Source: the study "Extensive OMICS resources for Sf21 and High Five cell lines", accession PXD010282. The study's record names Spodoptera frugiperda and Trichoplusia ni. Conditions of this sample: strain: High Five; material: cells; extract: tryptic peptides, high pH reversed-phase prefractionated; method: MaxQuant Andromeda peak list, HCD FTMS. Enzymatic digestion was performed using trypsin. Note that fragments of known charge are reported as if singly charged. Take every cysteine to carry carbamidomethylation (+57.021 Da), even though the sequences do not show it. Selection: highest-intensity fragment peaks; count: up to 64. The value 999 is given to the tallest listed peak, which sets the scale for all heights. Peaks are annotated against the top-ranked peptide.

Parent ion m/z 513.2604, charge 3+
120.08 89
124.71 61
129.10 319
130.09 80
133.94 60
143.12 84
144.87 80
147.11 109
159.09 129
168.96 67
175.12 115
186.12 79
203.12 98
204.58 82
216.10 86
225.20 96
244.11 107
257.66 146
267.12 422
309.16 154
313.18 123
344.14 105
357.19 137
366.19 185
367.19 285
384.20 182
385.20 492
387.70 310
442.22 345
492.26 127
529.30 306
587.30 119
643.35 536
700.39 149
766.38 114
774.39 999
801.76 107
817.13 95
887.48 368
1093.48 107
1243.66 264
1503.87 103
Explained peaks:
120.08 → imm(F)
159.09 → imm(W)
175.12 → y1
244.11 → int WG
257.66 → y4(2+)
267.12 → a2
313.18 → y5-18(2+)
357.19 → int WGL
387.70 → y6(2+)
492.26 → y8-17(2+)
529.30 → y9(2+)
587.30 → b5-64
643.35 → y5
700.39 → b6-64
774.39 → y6
887.48 → y7
1243.66 → y10
Putative peptide: M[+15.9949]FWGLIMEPNKR 0.99
Monoisotopic mass: 1536.7581 Da
Intensity explained: 55%
Backbone bonds with an ion: 7 of 11
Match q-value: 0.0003
Measured neutral mass: 1536.759 Da
Order taken from the database: M1-F2, G4-L5, P9-K11